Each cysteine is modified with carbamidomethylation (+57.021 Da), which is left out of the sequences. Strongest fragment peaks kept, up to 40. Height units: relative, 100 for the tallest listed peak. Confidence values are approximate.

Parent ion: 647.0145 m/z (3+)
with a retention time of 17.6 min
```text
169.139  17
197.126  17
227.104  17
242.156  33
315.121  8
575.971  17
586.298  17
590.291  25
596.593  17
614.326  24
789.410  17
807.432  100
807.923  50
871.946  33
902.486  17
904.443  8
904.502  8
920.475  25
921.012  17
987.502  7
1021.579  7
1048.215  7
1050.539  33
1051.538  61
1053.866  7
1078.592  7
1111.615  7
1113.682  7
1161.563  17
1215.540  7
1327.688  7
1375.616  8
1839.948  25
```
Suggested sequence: VPEPLTAEERKEWLNK, toss-up
Precursor neutral mass: 1938.022 Da
Interpreted peaks: 807.432 y13^2, 871.946 y14^2, 920.475 y15^2, 1839.948 y15, 197.126 b2

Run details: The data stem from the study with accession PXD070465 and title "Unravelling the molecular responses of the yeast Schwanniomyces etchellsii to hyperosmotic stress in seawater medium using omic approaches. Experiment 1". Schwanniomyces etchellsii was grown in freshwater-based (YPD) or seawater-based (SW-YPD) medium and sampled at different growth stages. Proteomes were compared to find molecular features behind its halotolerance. Sample details: organism: Schwanniomyces etchellsii; strain: CECT 11406; material: yeast cells. Proteins were digested with trypsin. Spectra from TripleTOF 6600+.